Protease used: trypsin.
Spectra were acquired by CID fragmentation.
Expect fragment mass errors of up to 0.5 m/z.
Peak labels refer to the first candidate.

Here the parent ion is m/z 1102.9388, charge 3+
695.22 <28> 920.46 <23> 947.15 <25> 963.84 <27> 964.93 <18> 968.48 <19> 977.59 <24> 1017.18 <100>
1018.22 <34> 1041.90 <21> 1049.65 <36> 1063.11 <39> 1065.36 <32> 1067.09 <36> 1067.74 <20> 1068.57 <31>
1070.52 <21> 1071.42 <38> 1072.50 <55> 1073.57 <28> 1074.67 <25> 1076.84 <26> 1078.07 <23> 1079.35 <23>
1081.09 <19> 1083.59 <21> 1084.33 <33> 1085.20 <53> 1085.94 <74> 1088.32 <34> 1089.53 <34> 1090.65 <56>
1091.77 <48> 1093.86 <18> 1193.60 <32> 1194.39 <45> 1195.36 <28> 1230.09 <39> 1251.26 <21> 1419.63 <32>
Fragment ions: -
Best match: none found
Precursor neutral mass: 3305.795 Da